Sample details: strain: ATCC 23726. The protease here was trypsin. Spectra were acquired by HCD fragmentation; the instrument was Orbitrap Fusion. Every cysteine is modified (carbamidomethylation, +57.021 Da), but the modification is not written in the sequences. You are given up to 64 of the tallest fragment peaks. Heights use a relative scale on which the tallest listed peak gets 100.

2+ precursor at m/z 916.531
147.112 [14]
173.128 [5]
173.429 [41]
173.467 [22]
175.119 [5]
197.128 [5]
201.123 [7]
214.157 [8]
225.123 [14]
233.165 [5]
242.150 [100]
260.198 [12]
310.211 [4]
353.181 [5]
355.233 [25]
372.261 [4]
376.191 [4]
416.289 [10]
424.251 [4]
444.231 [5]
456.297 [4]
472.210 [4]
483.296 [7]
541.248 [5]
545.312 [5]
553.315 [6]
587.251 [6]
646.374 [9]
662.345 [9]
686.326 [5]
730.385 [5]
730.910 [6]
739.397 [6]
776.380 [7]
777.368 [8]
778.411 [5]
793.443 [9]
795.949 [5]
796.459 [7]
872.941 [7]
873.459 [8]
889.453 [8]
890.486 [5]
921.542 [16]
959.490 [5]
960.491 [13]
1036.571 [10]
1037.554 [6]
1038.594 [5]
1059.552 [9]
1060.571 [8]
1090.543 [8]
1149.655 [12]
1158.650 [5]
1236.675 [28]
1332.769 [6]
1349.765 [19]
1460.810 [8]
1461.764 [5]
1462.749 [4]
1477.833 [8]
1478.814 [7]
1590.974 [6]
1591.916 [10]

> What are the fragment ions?
y1 at 147.112, y2 at 260.198, y4 at 416.289, y6 at 646.374, y7 at 793.443, y8 at 921.542, y9 at 1036.571, y10 at 1149.655, y11 at 1236.675, y12 at 1349.765, y13 at 1477.833, y14^2 at 795.949, b2 at 242.150, b3 at 355.233, b4 at 483.296, y13-NH3 at 1460.810, y13-NH3^2 at 730.910, b2-NH3 at 225.123, b14-NH3^2 at 778.411, a2 at 214.157, internal-LS-CO at 173.128, internal-LS at 201.123

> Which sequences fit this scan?
LQIQLSLDKFTEGVIK [almost certain, 99%]

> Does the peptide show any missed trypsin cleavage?
The enzyme failed to cut after K9, giving a count of 1.

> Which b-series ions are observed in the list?
b2, b3 and b4.

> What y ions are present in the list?
y1, y2, y4, y6, y7, y8, y9, y10, y11, y12, y13 and y14.

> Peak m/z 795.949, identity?
m/z 795.949 is due to y14^2, that is, the last 14 residues (IQLSLDKFTEGVIK), charge 2+.